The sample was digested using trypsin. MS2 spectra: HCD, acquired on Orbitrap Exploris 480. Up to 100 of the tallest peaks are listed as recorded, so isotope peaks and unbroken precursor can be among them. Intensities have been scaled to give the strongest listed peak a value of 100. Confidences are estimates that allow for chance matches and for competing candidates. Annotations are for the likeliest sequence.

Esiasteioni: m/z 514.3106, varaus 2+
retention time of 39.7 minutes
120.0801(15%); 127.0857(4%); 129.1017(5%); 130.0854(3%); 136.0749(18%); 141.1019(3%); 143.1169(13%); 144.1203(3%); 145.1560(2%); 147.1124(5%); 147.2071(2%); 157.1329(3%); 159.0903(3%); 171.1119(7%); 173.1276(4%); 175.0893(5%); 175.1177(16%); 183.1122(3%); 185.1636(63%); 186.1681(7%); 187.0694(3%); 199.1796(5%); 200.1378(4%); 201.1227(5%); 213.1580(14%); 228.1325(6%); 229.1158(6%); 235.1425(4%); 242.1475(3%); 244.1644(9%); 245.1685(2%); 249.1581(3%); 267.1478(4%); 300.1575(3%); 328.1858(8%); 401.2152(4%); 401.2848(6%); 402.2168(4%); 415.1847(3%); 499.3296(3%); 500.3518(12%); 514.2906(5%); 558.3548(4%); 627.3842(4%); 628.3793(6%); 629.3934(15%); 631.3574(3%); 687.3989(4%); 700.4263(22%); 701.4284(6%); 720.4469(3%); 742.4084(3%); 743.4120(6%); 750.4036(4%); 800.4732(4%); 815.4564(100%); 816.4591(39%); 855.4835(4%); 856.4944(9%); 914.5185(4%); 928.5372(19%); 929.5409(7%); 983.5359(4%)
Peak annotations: 175.1177 = y1, 401.2848 = y3, 500.3518 = y4, 629.3934 = y5, 700.4263 = y6, 815.4564 = y7, 928.5372 = y8, 213.1580 = b2, 328.1858 = b3, 185.1636 = a2, 187.0694 = int DA, 201.1227 = int LD-28, 229.1158 = int LD, 186.1681 = a2 M+1, 701.4284 = y6 M+1, 816.4591 = y7 M+1, 929.5409 = y8 M+1
Best hit: VLDAEVLLR 99%
Modifications: none | Molecular formula: C46H82N12O14 | Monoisotopic mass: 1026.6073 Da | Precursor mass error: -0.7 ppm | Explained intensity: 61% | Cleavages seen: 7 of 8 | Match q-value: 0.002 | Order not fixed by the main ion series: none